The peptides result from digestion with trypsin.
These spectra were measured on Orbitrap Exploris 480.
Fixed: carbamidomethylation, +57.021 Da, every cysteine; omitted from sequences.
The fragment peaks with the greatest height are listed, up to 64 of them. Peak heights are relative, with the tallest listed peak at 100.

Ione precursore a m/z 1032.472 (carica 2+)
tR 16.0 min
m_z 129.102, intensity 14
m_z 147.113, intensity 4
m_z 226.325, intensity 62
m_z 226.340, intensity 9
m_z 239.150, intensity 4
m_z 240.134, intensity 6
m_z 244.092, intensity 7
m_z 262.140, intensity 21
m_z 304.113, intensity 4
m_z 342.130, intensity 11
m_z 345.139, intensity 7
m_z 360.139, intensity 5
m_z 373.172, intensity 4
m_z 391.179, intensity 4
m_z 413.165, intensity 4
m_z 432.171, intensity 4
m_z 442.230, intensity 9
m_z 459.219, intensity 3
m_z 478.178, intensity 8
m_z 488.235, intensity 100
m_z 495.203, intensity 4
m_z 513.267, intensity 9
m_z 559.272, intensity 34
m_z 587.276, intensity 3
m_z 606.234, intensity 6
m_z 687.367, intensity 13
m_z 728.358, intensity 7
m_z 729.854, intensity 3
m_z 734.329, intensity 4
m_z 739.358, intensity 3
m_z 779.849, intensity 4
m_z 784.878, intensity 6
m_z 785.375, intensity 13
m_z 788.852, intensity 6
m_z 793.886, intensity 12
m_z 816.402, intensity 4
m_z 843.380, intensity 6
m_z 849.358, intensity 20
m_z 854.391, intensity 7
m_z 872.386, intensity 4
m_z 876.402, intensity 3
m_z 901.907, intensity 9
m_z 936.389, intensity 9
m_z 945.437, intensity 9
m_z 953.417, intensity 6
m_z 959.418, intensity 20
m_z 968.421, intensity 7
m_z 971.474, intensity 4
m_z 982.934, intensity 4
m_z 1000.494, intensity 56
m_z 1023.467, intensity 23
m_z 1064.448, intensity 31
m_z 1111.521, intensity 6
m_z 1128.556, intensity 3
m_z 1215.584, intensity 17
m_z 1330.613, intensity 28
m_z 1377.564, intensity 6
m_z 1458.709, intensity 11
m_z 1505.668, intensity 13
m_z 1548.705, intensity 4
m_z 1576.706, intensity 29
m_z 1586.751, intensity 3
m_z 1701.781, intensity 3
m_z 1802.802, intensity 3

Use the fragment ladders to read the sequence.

A neutral mass of 2062.929 Da follows from the precursor at m/z 1032.472 with charge 2+.

Starting from water plus a proton (19.018), the y series reads from the C-terminus:
y1 147.113: +128.095 = K
y2 262.140: +115.027 = D
y3 391.179: +129.039 = E
y4 488.235: +97.056 = P
y5 559.272: +71.037 = A
y6 687.367: +128.095 = K
y7 816.402: +129.035 = E
y9 1000.494: +184.092 = a gap that may be P + S (this step gives no order)
y10 1128.556: +128.062 = Q
y11 1215.584: +87.028 = S
y12 1330.613: +115.029 = D
y13 1458.709: +128.096 = K
y14 1586.751: +128.042 = Q
y15 1701.781: +115.030 = D
Remaining mass between the last y ion and MH+: 362.16 = a gap of unknown composition

Start at 1.007 (a proton) and follow the b series from the N-terminus:
b 478.178: +477.171 = a gap of unknown composition
b 606.234: +128.056 = Q
b 734.329: +128.095 = K
b 849.358: +115.029 = D
b 936.389: +87.031 = S
b 1064.448: +128.059 = Q
b 1377.564: +313.116 = a gap of unknown composition
b 1505.668: +128.104 = K
b 1576.706: +71.038 = A
b 1802.802: +226.096 = a gap that may be E + P (this step gives no order)
Delta mass, final b ion to full peptide (MH+ minus water): 243.12 = a gap that may be D + K, or R + S (this step gives no order)

Result: <362.16>DQKDSQ<184.092>EKAPEDK, incomplete where a mass is shown.

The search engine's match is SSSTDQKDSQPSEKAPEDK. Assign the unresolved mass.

The gap of 362.16 is SSST, calculated 362.144.
The gap of 184.092 is PS, calculated 184.085.
The whole peptide comes to 2062.929 Da, against 2062.929 measured.

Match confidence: 0.99
Ion assignments:
147.113  y1
262.140  y2
391.179  y3
488.235  y4
559.272  y5
687.367  y6
816.402  y7
1000.494  y9
1128.556  y10
1215.584  y11
1330.613  y12
1458.709  y13
729.854  y13^2+
1586.751  y14
793.886  y14^2+
1701.781  y15
945.437  y17^2+
478.178  b5
606.234  b6
734.329  b7
849.358  b8
936.389  b9
1064.448  b10
1377.564  b13
1505.668  b14
1576.706  b15
788.852  b15^2+
1802.802  b17
901.907  b17^2+
959.418  b18^2+
129.102  y1-18
373.172  y3-18
1111.521  y10-17
784.878  y14-18^2+
785.375  y14-17^2+
244.092  b3-18
345.139  b4-18
779.849  b15-18^2+
1548.705  a15
1023.467  precursor-18^2+
304.113  internal STD
342.130  internal PED
413.165  internal APED
432.171  internal STDQ
442.230  internal PSEK
459.219  internal QKDS
513.267  internal PSEKA